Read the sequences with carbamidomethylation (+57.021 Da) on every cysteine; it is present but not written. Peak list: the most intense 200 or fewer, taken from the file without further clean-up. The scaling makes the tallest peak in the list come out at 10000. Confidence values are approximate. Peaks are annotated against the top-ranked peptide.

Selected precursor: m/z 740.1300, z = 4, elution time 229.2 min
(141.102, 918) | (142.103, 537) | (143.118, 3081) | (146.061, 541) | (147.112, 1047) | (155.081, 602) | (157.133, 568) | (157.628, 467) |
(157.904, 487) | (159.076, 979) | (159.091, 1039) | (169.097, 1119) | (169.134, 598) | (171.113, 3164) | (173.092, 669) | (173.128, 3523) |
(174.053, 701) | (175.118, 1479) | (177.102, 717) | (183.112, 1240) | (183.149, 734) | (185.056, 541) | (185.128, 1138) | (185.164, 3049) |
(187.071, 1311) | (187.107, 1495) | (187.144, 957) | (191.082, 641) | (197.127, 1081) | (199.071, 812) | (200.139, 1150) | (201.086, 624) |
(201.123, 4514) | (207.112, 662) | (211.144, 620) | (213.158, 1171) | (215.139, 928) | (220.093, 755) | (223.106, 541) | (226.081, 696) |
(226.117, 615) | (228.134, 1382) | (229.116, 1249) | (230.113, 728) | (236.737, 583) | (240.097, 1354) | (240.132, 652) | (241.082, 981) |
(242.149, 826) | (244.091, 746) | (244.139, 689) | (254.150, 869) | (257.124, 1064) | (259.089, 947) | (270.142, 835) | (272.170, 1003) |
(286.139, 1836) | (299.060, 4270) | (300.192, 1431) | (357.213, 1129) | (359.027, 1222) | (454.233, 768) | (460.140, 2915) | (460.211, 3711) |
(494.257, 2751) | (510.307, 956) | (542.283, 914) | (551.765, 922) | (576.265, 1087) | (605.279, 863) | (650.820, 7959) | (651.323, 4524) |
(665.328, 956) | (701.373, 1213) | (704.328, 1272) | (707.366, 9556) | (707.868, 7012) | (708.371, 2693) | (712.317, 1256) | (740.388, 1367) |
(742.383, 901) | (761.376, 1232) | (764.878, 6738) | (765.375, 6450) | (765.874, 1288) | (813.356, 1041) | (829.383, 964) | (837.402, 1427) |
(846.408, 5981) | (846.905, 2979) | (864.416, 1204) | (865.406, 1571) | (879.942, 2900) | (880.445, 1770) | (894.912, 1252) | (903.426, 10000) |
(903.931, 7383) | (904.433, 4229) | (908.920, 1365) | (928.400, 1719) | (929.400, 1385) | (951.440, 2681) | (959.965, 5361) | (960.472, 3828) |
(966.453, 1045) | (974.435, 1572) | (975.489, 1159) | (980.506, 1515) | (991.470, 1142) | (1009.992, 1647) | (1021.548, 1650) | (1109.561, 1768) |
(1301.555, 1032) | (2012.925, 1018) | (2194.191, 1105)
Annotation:
143.12,a2
171.11,b2
175.12,y1
286.14,b3
300.19,VSL internal
494.26,y7^2+
551.77,y8^2+
650.82,y10^2+
651.32,y10^2+ isotope
707.37,y11^2+
707.87,y11^2+ isotope
708.37,y11^2+ 2nd isotope
764.88,y12^2+
765.38,y12^2+ isotope
765.87,y12^2+ 2nd isotope
837.40,y13-H2O^2+
846.41,y13^2+
846.91,y13^2+ isotope
894.91,y14-NH3^2+
903.43,y14^2+
903.93,y14^2+ isotope
904.43,y14^2+ 2nd isotope
959.97,y15^2+
960.47,y15^2+ isotope
1021.55,b10-H2O
1109.56,y18^2+
Best candidate: GIDVQQVSLVINYDLPTN[+0.9840]RENYIHR
ID confidence: 0.95
Other candidates: GIDVQQVSLVINYDLPTNREN[+0.9840]YIHR, probability 0.05
Modifications: deamidation on N18
Formula: C130H205N37O42
Calculated mass: 2956.5043 Da
Matched intensity: 50%
Backbone bonds with an ion: 12 of 24
Observed mass: 2956.491 Da

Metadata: Sample origin: Homo sapiens. Experimental condition: strain: U2OS; material: whole cell lysate; method: SILAC (light vs heavy arginine), Q Exactive Top10 DDA. The digest was prepared with trypsin. Fragmented by HCD.